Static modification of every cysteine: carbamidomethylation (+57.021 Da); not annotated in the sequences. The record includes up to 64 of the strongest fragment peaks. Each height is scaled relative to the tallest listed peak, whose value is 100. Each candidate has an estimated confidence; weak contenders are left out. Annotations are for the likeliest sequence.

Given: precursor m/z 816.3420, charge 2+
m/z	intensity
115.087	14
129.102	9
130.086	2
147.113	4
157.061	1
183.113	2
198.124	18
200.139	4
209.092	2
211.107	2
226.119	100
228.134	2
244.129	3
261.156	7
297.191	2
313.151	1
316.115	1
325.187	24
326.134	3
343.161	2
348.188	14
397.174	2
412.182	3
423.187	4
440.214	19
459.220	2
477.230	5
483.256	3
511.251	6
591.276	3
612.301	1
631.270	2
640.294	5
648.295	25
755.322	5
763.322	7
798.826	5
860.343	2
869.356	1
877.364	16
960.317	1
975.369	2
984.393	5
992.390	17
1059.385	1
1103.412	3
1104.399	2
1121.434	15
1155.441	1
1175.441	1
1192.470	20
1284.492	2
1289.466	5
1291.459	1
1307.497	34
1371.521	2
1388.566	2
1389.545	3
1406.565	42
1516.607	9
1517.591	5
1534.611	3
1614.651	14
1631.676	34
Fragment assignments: 147.113 y1; 261.156 y2; 348.188 y3; 477.230 y4; 591.276 y5; 648.295 y6; 763.322 y7; 877.364 y8; 992.390 y9; 1121.434 y10; 1192.470 y11; 1307.497 y12; 1406.565 y13; 226.119 b2; 325.187 b3; 440.214 b4; 511.251 b5; 640.294 b6; 755.322 b7; 869.356 b8; 984.393 b9; 1284.492 b12; 1371.521 b13; 129.102 y1-H2O; 130.086 y1-NH3; 244.129 y2-NH3; 459.220 y4-H2O; 631.270 y6-NH3; 860.343 y8-NH3; 975.369 y9-NH3; 1104.399 y10-NH3; 1175.441 y11-NH3; 1388.566 y13-H2O; 1389.545 y13-NH3; 1516.607 y14-H2O; 1517.591 y14-NH3; 209.092 b2-NH3; 423.187 b4-NH3; 198.124 a2; 297.191 a3; 483.256 a5; 612.301 a6; 1631.676 precursor; 200.139 internal-QV-CO; 228.134 internal-QV; 316.115 internal-DAE; 343.161 internal-QVD
Peptide candidates: {"PQVDAEDNDGNESNK": "firm"}
PTMs: none; Formula: C63H98N20O31; Precursor error: -0.8 ppm; Explained intensity: 89%; Bond coverage: 13 of 14; Order not shown by the fragments: P1-Q2

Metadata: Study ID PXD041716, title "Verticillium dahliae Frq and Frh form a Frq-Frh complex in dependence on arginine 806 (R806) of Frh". organism=Verticillium dahliae JR2. For digestion, trypsin was used. The spectra were recorded on Q Exactive HF. These are deconvoluted peaks, so an ion of higher charge, the precursor included, can appear at its 1+ m/z.